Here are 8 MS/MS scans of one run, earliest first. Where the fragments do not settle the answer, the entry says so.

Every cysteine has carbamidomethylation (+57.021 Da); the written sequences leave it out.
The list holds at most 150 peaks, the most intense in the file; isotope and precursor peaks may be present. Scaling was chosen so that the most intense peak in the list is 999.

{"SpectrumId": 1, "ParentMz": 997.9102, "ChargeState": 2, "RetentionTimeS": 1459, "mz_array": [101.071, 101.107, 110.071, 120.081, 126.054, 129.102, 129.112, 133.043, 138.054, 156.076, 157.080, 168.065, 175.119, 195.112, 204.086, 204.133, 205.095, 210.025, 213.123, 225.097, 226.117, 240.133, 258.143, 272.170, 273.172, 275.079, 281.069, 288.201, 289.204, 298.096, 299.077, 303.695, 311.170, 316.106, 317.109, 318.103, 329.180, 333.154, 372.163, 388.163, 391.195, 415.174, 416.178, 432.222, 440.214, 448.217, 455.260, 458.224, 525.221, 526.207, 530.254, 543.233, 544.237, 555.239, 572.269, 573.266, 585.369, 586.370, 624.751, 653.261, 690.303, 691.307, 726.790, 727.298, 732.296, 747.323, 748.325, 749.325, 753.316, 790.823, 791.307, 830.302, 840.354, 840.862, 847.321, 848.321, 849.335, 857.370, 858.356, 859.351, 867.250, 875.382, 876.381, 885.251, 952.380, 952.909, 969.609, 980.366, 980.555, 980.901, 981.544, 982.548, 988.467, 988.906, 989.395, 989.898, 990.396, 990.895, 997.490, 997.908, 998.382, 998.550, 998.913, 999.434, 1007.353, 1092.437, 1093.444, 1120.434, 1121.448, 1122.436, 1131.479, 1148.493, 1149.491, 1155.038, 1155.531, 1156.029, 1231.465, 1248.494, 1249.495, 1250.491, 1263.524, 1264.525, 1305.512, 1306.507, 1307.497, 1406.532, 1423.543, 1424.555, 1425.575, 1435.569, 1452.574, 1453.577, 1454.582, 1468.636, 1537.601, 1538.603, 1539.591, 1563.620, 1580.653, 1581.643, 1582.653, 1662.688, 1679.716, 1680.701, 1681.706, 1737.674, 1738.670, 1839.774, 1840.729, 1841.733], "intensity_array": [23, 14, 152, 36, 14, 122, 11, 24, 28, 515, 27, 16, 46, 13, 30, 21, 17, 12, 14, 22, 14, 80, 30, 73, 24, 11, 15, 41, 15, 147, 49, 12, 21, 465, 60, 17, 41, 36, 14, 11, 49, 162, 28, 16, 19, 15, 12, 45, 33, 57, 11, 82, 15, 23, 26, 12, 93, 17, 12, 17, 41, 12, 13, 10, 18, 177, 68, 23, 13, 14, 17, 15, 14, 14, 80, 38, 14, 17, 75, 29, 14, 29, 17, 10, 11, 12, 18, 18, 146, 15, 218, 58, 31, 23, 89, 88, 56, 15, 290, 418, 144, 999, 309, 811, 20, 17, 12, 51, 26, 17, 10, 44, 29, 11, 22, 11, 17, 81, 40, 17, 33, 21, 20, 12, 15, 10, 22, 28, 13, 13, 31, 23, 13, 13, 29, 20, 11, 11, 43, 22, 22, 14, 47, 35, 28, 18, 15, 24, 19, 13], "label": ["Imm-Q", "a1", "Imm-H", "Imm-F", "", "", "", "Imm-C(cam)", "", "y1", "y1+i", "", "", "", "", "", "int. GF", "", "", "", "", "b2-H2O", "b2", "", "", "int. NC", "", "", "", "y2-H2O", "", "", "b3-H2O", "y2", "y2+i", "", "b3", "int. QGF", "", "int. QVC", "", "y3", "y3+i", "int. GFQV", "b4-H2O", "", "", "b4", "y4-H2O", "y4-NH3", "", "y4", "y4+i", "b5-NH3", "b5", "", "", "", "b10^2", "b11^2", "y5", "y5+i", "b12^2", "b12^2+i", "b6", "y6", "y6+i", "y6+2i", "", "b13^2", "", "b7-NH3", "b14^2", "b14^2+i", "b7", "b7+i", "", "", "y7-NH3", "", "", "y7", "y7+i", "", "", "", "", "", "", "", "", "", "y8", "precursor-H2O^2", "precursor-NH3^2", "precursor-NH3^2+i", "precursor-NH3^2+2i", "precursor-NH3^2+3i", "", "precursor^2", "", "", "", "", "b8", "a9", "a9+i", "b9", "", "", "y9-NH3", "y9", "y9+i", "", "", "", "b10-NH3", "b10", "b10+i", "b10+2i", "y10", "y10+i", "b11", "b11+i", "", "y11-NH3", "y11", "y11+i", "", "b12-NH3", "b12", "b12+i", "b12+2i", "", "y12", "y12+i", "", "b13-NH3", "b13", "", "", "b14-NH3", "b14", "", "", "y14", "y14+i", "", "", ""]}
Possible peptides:
1. KEAENCDCLQGFQVCH (99%)

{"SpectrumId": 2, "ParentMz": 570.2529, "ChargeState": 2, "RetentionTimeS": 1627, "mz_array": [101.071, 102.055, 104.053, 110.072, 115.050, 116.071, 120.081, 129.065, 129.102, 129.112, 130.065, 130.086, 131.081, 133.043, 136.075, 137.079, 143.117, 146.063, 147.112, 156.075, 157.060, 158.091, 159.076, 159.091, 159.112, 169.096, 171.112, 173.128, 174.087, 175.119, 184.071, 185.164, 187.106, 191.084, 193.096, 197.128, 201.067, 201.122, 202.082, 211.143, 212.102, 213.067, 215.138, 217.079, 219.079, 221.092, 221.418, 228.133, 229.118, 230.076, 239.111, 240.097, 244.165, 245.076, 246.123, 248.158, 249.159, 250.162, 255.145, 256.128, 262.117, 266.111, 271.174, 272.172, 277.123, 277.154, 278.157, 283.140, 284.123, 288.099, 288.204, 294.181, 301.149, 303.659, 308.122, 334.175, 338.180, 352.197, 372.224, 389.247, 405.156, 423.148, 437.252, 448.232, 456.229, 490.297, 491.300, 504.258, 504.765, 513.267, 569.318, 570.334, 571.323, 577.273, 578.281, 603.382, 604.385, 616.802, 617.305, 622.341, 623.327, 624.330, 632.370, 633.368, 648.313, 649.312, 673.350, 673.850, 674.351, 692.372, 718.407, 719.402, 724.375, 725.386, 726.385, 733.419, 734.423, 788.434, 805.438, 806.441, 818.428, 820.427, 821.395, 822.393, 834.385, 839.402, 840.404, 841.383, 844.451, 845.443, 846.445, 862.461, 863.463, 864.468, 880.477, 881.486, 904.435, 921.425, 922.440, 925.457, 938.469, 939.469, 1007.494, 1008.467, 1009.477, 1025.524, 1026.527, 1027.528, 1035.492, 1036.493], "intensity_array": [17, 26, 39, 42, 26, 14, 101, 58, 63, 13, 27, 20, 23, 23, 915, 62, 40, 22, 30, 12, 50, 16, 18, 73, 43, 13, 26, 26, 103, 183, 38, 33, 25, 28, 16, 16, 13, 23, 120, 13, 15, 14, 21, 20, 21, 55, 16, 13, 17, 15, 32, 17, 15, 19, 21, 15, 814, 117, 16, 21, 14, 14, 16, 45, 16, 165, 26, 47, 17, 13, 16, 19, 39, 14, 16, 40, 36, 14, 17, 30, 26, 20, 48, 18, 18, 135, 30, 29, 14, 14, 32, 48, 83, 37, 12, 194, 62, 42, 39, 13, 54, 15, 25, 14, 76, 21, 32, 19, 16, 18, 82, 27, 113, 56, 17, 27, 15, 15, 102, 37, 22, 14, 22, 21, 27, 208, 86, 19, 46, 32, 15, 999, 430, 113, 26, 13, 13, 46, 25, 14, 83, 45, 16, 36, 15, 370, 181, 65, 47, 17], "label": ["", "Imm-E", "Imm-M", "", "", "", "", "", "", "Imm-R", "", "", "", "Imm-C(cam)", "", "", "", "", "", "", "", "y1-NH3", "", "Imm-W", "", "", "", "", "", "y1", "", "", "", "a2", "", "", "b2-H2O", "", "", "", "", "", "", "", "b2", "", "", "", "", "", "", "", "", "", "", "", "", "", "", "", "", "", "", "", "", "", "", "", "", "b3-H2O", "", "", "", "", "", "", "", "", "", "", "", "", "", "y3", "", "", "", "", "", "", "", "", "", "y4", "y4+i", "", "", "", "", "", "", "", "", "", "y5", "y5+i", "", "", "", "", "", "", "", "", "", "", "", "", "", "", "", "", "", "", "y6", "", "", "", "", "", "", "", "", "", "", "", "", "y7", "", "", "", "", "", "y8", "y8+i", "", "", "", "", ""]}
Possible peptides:
1. MSSWAEICR (90%)

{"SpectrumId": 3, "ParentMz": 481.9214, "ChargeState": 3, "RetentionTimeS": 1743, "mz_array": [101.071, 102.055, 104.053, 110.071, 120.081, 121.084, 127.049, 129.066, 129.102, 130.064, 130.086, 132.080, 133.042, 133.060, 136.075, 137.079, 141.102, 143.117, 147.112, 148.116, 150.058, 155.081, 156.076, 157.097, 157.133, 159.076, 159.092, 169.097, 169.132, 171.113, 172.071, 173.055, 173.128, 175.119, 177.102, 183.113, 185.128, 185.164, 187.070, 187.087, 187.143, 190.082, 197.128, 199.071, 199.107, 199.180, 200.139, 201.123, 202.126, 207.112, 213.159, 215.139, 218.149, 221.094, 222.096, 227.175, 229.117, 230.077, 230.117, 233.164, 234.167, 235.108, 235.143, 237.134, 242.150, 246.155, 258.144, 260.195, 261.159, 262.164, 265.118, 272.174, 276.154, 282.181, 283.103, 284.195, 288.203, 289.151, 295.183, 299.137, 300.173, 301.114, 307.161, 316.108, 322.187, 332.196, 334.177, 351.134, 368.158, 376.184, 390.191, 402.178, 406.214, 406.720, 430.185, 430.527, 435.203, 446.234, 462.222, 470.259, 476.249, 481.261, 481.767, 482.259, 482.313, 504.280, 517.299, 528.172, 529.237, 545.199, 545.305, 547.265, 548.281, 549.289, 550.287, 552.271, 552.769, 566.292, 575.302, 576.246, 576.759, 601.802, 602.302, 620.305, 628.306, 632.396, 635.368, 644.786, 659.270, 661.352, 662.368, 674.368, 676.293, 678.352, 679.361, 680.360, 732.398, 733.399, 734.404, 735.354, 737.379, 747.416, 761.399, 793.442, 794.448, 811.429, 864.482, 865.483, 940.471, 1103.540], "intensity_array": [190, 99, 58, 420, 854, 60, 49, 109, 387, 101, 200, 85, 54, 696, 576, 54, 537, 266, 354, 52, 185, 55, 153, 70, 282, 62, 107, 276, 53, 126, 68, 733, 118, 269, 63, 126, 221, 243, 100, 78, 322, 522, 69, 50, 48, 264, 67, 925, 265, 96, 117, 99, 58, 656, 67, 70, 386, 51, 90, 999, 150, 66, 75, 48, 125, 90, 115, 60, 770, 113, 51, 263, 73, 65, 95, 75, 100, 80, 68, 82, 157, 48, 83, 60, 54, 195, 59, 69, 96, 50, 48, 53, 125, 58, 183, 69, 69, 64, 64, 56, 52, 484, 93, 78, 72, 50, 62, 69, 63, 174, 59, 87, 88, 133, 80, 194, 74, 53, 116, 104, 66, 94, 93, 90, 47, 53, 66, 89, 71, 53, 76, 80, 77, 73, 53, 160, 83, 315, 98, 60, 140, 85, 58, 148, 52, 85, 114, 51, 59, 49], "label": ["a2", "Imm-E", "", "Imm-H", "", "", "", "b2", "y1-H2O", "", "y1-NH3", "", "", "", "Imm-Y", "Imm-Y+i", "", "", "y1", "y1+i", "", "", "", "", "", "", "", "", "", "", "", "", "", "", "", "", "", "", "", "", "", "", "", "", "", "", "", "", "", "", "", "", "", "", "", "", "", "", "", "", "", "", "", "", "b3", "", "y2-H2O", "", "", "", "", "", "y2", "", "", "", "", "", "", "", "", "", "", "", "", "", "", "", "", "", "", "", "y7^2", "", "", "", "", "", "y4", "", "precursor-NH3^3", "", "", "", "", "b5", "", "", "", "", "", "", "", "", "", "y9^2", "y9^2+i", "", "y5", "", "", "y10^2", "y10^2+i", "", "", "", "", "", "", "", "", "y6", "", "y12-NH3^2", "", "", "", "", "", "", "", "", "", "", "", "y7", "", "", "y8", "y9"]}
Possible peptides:
1. AGLVYEHVLGEEK (98%)

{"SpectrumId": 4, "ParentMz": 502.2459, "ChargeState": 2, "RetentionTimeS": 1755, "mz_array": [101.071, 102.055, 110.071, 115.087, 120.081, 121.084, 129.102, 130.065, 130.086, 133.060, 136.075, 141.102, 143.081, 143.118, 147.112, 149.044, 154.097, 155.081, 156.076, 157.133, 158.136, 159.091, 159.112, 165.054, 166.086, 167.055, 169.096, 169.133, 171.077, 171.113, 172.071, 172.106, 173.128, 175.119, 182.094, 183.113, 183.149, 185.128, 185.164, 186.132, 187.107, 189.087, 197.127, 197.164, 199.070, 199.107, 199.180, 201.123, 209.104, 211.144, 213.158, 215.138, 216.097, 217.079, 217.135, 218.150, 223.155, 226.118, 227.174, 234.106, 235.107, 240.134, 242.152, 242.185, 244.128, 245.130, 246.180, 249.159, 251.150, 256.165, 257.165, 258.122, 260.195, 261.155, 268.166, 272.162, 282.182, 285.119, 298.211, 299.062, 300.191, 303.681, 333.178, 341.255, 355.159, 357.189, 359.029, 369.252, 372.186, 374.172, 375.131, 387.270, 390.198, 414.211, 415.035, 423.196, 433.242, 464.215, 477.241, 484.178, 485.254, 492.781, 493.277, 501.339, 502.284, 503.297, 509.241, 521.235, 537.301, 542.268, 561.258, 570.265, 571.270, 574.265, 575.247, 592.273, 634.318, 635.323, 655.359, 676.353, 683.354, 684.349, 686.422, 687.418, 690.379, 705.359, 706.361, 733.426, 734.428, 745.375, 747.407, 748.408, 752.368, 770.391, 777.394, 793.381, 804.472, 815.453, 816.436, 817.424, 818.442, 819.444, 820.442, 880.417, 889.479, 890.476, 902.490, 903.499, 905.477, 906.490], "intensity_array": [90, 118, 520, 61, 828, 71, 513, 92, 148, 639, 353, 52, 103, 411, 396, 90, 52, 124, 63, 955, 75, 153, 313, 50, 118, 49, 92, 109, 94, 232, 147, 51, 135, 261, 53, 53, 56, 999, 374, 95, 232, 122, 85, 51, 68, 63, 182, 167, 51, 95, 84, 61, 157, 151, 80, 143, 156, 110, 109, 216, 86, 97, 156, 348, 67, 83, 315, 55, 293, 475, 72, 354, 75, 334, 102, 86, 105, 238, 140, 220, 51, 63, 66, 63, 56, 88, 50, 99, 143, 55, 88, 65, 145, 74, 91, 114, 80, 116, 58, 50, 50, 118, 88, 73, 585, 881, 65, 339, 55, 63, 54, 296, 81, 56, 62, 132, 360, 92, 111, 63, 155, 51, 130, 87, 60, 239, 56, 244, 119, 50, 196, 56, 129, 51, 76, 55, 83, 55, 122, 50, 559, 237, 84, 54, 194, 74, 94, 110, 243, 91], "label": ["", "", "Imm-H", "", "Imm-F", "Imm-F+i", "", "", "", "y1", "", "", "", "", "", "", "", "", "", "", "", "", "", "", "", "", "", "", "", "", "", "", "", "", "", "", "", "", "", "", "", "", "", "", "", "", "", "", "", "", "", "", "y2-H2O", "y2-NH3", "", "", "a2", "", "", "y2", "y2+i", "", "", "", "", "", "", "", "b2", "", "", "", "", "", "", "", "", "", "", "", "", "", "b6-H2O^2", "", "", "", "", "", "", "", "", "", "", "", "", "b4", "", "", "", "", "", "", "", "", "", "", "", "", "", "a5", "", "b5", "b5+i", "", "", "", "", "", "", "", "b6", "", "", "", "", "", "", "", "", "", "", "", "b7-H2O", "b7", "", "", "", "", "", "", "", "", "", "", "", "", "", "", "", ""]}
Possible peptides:
1. HLGDFLSTN (80%)

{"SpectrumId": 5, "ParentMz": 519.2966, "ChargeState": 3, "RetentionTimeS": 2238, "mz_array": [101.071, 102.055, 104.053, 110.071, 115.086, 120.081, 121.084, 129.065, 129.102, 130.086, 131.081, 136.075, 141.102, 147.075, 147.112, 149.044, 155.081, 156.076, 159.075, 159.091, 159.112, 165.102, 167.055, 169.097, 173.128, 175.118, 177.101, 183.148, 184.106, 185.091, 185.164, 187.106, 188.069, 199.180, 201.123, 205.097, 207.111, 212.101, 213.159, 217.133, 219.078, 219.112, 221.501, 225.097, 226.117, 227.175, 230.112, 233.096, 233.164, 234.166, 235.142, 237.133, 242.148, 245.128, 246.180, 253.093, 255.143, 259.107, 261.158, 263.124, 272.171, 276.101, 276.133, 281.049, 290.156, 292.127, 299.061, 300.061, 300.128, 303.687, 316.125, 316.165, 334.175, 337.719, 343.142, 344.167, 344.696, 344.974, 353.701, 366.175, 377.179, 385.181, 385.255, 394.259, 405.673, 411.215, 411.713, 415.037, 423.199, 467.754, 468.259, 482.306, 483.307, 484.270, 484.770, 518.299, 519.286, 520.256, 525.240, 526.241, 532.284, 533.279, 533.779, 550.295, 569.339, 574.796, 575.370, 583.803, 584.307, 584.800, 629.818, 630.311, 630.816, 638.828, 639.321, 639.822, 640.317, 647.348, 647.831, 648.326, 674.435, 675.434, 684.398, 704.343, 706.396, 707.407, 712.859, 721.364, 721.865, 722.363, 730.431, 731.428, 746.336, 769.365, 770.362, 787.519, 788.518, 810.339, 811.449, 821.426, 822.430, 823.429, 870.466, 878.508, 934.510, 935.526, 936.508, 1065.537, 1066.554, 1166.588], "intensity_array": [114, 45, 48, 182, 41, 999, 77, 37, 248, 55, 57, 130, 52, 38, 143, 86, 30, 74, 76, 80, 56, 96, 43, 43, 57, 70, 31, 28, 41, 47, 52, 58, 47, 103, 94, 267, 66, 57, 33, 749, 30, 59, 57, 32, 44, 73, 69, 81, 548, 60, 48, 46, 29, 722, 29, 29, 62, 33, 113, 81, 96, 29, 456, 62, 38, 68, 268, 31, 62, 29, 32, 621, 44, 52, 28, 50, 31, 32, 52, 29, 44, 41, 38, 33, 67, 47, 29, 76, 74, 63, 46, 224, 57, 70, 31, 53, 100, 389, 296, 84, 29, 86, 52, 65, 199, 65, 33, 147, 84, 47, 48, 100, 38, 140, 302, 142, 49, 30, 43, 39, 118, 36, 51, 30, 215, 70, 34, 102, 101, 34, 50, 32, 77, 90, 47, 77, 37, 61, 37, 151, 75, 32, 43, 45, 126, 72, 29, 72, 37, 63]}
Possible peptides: unidentified

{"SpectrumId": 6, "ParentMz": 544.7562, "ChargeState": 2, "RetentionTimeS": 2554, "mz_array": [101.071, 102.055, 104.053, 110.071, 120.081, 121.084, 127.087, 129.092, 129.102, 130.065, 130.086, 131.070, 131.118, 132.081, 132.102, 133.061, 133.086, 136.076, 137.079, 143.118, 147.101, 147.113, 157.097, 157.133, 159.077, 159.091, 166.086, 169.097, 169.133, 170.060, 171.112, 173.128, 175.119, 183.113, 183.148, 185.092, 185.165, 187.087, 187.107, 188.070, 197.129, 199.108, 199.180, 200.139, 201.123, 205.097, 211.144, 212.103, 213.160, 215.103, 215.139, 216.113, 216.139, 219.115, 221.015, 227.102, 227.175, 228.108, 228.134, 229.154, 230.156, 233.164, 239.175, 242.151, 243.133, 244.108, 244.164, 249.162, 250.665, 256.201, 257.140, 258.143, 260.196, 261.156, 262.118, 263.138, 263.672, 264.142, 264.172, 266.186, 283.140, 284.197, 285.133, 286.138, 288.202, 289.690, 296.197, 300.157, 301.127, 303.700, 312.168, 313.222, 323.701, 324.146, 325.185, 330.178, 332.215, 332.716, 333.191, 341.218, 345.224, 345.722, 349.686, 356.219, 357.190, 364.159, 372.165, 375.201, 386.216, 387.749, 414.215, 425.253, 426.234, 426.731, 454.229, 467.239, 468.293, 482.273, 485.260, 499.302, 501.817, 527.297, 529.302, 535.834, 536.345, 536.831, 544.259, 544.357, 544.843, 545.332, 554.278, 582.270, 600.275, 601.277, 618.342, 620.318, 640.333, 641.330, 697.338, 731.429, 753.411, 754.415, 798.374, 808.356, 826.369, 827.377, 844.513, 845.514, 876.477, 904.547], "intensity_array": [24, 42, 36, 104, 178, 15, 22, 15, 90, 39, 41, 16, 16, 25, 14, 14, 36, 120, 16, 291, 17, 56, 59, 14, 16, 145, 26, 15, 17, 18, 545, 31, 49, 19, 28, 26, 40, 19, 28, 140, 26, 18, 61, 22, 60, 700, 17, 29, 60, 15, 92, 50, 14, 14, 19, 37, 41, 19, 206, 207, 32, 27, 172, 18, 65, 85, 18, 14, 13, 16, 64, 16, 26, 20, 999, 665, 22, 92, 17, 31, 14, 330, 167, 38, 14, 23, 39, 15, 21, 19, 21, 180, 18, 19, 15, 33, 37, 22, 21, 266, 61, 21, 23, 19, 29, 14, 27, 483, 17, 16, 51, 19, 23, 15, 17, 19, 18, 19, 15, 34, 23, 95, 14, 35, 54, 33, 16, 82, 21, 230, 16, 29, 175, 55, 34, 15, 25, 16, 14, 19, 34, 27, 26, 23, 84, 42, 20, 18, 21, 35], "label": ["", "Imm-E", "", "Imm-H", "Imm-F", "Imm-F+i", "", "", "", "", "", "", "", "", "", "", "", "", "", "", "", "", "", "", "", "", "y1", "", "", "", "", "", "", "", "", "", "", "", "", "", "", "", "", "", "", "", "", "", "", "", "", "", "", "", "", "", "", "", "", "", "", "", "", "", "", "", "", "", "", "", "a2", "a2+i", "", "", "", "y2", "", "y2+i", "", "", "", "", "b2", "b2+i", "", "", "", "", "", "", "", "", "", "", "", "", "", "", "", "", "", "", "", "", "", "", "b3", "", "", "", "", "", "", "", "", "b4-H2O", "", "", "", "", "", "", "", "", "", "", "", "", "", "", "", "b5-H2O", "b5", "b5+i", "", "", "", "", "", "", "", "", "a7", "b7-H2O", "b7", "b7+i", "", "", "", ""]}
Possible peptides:
1. HFSLDPEPF (98%)

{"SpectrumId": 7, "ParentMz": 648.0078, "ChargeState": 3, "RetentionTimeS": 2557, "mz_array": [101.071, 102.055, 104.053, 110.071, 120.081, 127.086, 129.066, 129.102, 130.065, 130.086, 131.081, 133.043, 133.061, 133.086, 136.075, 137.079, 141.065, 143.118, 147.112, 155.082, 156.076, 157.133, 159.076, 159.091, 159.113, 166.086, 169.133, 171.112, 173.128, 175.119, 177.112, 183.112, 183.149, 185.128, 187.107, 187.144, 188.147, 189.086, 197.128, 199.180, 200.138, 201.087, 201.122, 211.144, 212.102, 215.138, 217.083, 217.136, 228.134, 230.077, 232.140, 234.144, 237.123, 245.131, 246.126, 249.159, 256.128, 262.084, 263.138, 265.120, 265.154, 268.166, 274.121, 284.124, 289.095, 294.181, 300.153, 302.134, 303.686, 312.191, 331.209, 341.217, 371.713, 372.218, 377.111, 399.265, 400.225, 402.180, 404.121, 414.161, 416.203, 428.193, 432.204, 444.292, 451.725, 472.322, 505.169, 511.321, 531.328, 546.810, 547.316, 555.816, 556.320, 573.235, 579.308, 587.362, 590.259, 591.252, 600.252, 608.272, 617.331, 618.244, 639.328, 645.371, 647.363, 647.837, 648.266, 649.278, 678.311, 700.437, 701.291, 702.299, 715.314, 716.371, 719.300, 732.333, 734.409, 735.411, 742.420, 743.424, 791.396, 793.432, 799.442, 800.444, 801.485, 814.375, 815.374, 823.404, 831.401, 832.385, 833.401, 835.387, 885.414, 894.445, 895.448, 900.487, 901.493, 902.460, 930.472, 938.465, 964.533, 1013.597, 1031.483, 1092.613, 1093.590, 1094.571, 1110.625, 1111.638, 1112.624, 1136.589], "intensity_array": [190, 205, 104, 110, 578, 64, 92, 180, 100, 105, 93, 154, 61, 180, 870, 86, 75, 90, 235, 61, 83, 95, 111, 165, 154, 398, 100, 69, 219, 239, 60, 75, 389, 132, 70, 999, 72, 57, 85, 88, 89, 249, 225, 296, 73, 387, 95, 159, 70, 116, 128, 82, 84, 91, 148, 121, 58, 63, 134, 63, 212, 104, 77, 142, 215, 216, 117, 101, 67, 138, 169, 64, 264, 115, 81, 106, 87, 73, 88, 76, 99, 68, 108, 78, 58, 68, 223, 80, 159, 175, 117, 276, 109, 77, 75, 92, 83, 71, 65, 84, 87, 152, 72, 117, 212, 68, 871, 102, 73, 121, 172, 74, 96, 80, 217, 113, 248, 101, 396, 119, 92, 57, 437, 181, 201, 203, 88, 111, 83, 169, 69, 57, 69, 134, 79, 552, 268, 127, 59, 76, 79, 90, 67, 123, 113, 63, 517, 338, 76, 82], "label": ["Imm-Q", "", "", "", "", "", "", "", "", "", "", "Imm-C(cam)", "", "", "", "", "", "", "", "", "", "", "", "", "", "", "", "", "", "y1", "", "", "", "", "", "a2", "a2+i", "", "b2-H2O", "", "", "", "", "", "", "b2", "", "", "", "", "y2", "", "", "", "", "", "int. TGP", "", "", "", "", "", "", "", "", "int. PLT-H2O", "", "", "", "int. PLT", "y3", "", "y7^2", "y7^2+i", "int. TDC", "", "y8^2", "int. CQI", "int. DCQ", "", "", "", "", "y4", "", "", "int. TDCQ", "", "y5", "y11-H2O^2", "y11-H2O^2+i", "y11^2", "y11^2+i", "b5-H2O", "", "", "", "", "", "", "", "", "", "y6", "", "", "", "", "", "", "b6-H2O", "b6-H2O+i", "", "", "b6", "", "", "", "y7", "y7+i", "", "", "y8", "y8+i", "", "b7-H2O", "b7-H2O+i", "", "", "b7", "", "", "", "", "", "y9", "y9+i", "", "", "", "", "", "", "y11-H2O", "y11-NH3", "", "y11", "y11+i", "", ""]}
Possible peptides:
1. TITDCQIPLTGPNSIVGR (99%)

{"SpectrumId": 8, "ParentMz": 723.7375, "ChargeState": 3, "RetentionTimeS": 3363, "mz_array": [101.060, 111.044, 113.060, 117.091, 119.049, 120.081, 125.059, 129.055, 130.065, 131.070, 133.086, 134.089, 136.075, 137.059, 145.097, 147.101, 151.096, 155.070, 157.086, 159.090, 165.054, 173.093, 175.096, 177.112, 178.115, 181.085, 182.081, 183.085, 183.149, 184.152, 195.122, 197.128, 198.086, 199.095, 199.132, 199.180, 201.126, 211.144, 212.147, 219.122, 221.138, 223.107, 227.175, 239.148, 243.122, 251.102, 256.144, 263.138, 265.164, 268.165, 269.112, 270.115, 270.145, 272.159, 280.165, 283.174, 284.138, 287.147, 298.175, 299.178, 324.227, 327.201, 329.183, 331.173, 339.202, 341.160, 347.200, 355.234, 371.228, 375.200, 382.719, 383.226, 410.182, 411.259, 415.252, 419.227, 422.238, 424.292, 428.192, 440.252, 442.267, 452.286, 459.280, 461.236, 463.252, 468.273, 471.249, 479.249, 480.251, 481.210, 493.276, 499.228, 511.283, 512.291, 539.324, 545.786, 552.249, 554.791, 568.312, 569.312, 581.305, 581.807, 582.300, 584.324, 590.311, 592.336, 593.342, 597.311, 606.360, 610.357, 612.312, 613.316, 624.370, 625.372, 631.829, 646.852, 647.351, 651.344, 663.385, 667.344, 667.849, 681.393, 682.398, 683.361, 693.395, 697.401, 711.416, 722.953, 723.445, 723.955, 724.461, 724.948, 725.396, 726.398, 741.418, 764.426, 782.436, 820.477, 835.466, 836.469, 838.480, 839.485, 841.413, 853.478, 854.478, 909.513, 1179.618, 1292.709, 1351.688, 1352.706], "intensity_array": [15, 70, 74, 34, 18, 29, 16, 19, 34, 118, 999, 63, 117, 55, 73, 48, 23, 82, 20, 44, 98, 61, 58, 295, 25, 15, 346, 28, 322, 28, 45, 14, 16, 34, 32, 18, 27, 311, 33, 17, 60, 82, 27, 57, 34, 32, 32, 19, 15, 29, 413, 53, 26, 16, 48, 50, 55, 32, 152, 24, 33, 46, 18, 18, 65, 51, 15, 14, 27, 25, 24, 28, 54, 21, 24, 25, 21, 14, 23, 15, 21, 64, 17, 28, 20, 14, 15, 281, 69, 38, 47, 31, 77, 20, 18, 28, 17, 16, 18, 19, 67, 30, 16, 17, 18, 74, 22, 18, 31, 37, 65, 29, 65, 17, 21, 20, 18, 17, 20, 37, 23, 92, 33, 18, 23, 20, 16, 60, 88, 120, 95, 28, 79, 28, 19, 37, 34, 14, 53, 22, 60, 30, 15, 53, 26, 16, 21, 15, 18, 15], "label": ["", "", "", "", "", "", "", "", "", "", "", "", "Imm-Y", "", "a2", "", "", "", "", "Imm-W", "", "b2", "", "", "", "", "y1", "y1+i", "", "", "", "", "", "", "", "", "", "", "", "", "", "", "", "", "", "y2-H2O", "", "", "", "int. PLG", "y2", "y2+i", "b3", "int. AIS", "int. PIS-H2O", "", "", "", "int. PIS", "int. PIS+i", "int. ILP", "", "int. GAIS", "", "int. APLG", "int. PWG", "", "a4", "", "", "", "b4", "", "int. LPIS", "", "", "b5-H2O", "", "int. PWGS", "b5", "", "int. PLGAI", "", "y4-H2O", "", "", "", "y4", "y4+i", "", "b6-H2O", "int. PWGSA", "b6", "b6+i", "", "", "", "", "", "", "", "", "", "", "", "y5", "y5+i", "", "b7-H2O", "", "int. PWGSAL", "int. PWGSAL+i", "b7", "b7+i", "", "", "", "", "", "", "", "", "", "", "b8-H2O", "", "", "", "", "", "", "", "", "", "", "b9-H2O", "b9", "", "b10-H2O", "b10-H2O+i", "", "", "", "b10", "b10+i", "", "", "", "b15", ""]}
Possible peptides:
1. TAPLGAISAAPWGSALILPISY (99%)

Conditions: This one is from Arabidopsis thaliana. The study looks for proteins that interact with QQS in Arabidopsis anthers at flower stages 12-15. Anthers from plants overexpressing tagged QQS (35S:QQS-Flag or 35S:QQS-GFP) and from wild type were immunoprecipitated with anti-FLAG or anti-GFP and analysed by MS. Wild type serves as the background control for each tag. The sample: material: anthers; time: flower stage 12-15; genotype: wild type; extract: anti-FLAG immunoprecipitation. Proteolytic enzyme: trypsin. The instrument in this experiment was LTQ; ions were fragmented by HCD.